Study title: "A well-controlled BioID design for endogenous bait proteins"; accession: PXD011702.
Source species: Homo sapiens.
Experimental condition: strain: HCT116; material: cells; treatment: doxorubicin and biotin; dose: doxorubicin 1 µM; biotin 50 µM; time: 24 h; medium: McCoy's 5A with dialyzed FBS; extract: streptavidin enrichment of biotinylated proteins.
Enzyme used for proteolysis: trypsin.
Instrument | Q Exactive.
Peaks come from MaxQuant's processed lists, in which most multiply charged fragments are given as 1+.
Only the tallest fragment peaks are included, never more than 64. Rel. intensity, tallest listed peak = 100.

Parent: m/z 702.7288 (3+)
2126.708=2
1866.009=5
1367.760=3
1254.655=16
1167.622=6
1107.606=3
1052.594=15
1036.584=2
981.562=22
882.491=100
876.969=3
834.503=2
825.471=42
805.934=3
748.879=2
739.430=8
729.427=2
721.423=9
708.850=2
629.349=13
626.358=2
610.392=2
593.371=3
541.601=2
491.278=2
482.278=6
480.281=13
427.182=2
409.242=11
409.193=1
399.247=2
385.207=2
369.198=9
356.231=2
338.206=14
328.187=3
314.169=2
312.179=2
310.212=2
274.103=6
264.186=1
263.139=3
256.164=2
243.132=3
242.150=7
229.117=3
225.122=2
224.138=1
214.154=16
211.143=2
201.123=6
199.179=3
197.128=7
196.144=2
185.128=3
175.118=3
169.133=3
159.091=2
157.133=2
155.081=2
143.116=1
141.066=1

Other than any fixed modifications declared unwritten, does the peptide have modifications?
No, there is none to report.

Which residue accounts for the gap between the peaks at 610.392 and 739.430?
gap=129.038; residue=glutamate (E); residue mass=129.043

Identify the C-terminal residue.
R, that is, arginine.

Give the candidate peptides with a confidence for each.
1. QLLAALEISDAVGPVFLGHR	confident

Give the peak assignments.
* 175.118 = y1
* 312.179 = y2
* 369.198 = y3
* 482.278 = y4
* 629.349 = y5
* 825.471 = y7
* 882.491 = y8
* 981.562 = y9
* 491.278 = y9(2+)
* 1052.594 = y10
* 1167.622 = y11
* 1254.655 = y12
* 242.150 = b2
* 610.392 = b6
* 739.430 = b7
* 224.138 = b2-H2O
* 225.122 = b2-NH3
* 338.206 = b3-NH3
* 409.242 = b4-NH3
* 480.281 = b5-NH3
* 593.371 = b6-NH3
* 721.423 = b7-H2O
* 834.503 = b8-H2O
* 1107.606 = b11-H2O
* 214.154 = a2
* 155.081 = internal GP
* 157.133 = internal LA-CO
* 169.133 = internal PV-CO
* 185.128 = internal LA
* 197.128 = internal PV
* 201.123 = internal IS
* 243.132 = internal LE
* 256.164 = internal LAA
* 274.103 = internal SDA
* 314.169 = internal ALE
* 385.207 = internal AALE

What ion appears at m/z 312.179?
mz=312.179; ion=y2; description=the last 2 residues (HR), charge 1+

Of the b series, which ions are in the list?
b2, b6 and b7.